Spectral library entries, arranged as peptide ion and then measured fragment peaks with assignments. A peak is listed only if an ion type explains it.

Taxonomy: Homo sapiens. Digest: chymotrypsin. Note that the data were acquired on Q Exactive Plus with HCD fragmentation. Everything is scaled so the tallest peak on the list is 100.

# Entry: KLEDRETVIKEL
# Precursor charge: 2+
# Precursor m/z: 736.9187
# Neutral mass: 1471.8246
102.055 / 5 (immonium E)
132.102 / 4 (y1)
201.124 / 3 (int. TV)
213.160 / 3 (int. VI)
240.134 / 11 (int. KE-18)
242.186 / 21 (b2)
243.133 / 30 (y2-18)
258.145 / 4 (int. KE)
261.145 / 4 (y2)
353.215 / 4 (b3-18)
371.229 / 8 (b3)
389.239 / 49 (y3)
477.256 / 5 (b8-18(2+))
486.259 / 32 (b4)
502.322 / 11 (y4)
533.796 / 4 (b9-18(2+))
542.803 / 37 (b9(2+))
598.342 / 7 (b10-17(2+))
606.850 / 73 (b10(2+))
616.333 / 4 (y10(2+))
662.367 / 67 (b11-18(2+))
671.372 / 100 (b11(2+))
727.913 / 23 (precursor-18(2+))
771.398 / 4 (b6)
872.451 / 6 (b7)
943.514 / 9 (a8)
954.486 / 5 (b8-17)
971.515 / 43 (b8)
987.582 / 7 (y8)
1056.604 / 19 (a9)
1067.574 / 6 (b9-17)
1084.598 / 87 (b9)
1212.693 / 19 (b10)
1231.652 / 7 (y10)
1344.734 / 5 (y11)
Estimated confidence: 99%

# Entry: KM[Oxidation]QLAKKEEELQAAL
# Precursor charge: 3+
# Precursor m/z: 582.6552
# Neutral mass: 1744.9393
101.071 / 22 (immonium Q)
102.055 / 13 (immonium E)
104.053 / 25 (immonium M)
132.102 / 100 (y1)
203.139 / 58 (y2)
212.140 / 9 (b2-64)
515.279 / 9 (int. KKEE)
517.281 / 10 (b4)
588.320 / 11 (b5)
616.323 / 14 (b10(2+))
672.865 / 26 (b11(2+))
728.374 / 12 (b12-17(2+))
736.893 / 37 (b12(2+))
763.903 / 15 (b13-17(2+))
772.410 / 48 (b13(2+))
772.912 / 56 (b13(2+) M+1)
773.402 / 10 (y7)
807.928 / 20 (b14(2+))
Estimated confidence: 99%

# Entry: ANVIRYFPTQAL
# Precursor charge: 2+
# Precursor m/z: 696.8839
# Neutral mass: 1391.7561
101.071 / 22 (immonium Q)
120.081 / 15 (immonium F)
132.102 / 26 (y1)
136.075 / 6 (immonium Y)
169.060 / 7 (b2-17)
171.113 / 5 (int. PT-28)
172.107 / 4 (int. QA-28)
181.097 / 13 (int. PT-18)
186.087 / 40 (b2)
199.107 / 8 (int. PT)
200.102 / 6 (int. QA)
203.139 / 26 (y2)
230.113 / 5 (int. TQ)
257.160 / 3 (a3)
283.141 / 6 (int. YF-28)
285.155 / 16 (b3)
309.155 / 20 (int. PTQ-18)
311.137 / 3 (int. YF)
313.186 / 15 (y3-18)
327.166 / 20 (int. PTQ)
331.197 / 6 (y3)
398.201 / 13 (int. PTQA)
432.739 / 6 (b7(2+))
481.265 / 5 (b8(2+))
512.271 / 4 (y5-17)
522.785 / 7 (b9-18(2+))
529.297 / 20 (y5)
554.340 / 14 (b5)
586.815 / 5 (b10-18(2+))
631.338 / 7 (b11(2+))
676.367 / 4 (y6)
689.407 / 4 (a6)
717.403 / 16 (b6)
836.476 / 35 (a7)
847.444 / 7 (b7-17)
864.470 / 100 (b7)
977.523 / 3 (y8-18)
995.529 / 6 (y8)
1034.577 / 9 (a9)
1044.560 / 22 (b9-18)
1062.571 / 24 (b9)
1108.611 / 8 (y9)
1162.632 / 11 (a10)
1190.630 / 20 (b10)
1207.686 / 4 (y10)
1261.669 / 4 (b11)
Estimated confidence: 99%

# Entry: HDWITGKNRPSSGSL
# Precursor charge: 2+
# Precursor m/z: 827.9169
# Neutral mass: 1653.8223
110.071 / 51 (immonium H)
159.091 / 7 (immonium W)
186.123 / 5 (int. GK)
235.083 / 7 (b2-18)
253.092 / 100 (b2)
302.113 / 7 (int. DW)
421.161 / 19 (b3-18)
439.171 / 45 (b3)
524.260 / 12 (a4)
547.272 / 11 (y6)
552.252 / 27 (b4)
635.292 / 9 (b5-18)
653.300 / 5 (b5)
682.333 / 7 (a6)
701.873 / 31 (y13(2+))
710.323 / 4 (b6)
759.386 / 26 (y14(2+))
762.369 / 8 (b14(2+))
817.414 / 15 (y8)
818.911 / 37 (precursor-18(2+))
819.409 / 45 (precursor-17(2+))
838.423 / 6 (b7)
945.508 / 7 (y9)
1002.532 / 32 (y10)
1103.577 / 69 (y11)
1216.662 / 29 (y12)
1402.742 / 49 (y13)
1517.767 / 14 (y14)
Estimated confidence: 99%

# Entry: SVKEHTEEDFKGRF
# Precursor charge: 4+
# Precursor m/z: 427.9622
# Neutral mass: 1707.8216
102.055 / 12 (immonium E)
110.071 / 27 (immonium H)
120.081 / 87 (immonium F)
159.112 / 100 (a2)
166.086 / 25 (y1)
187.107 / 17 (b2)
203.102 / 5 (int. TE-28)
231.096 / 6 (int. TE)
245.642 / 7 (y4-17(2+))
254.155 / 21 (y4(2+))
267.109 / 7 (int. EH)
327.689 / 87 (y5(2+))
379.208 / 71 (y3)
449.724 / 6 (y7(2+))
507.303 / 32 (y4)
508.246 / 18 (y12(3+))
519.225 / 8 (b9-18(2+))
528.233 / 16 (b9(2+))
564.767 / 8 (y9(2+))
624.293 / 9 (y10-18(2+))
633.296 / 7 (y10(2+))
654.369 / 6 (y5)
Estimated confidence: 99%